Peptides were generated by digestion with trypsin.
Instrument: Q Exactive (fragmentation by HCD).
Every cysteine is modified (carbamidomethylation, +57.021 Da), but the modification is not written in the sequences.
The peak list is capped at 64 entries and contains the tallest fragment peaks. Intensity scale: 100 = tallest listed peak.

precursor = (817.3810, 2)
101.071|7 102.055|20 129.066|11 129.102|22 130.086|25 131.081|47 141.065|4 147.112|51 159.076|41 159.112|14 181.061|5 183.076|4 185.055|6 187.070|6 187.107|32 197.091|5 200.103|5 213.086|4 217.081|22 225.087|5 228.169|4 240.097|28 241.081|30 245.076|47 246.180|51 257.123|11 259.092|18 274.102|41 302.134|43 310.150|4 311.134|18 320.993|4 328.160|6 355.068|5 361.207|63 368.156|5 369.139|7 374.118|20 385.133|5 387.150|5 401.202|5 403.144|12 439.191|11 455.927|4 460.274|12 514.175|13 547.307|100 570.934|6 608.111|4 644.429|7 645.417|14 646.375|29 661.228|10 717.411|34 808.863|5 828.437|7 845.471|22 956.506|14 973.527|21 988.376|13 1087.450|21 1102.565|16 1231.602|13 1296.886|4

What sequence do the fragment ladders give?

The precursor ion at m/z 817.3810 carries charge 2+, so its neutral mass is 1632.747 Da.

The y ladder begins at 19.018 (water plus a proton) and is read from the C-terminus:
y1 147.112: +128.094 = K
y2 246.180: +99.068 = V
y3 361.207: +115.027 = D
y4 460.274: +99.067 = V
y5 547.307: +87.033 = S
y6 646.375: +99.068 = V
y7 717.411: +71.036 = A
y8 845.471: +128.060 = Q
y9 973.527: +128.056 = Q
y10 1102.565: +129.038 = E
y11 1231.602: +129.037 = E
MH+ minus the last y ion: 402.15 = an unresolved gap

The b ions, taken from the N-terminus, build up from a proton (1.007):
b2 159.076: +158.069 = possibly A + S, or G + T
b3 274.102: +115.026 = D
b4 403.144: +129.042 = E
b6 661.228: +258.084 = tentatively E + E
b ion 988.376: +327.148 = an unresolved gap
b ion 1087.450: +99.074 = V

Sequence with mass gaps: {158.069}DEEEQQAVSVDVK.

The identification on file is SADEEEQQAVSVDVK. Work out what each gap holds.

158.069 = SA (calculated 158.069)
Total: 1632.748 Da calculated, 1632.747 Da from the precursor.

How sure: high, 99%
Labelled peaks: imm Q (101.071), imm E (102.055), y1-18 (129.102), y1-17 (130.086), a2 (131.081), b2-18 (141.065), y1 (147.112), b2 (159.076), internal VS-28 (159.112), internal AD (187.070), internal VS (187.107), internal QA (200.103), internal DE-28 (217.081), y2-18 (228.169), internal EE-18 (241.081), internal DE (245.076), y2 (246.180), internal QQ (257.123), internal EE (259.092), b3 (274.102), internal SVD (302.134), internal QQA (328.160), y3 (361.207), internal EEQ-18 (369.139), internal DEE (374.118), b4-18 (385.133), internal EEQ (387.150), internal VSVD (401.202), b4 (403.144), y4 (460.274), b5-18 (514.175), y5 (547.307), y6 (646.375), b6 (661.228), y7 (717.411), precursor-17^2 (808.863), y8-17 (828.437), y8 (845.471), y9-17 (956.506), y9 (973.527), b9 (988.376), b10 (1087.450), y10 (1102.565), y11 (1231.602)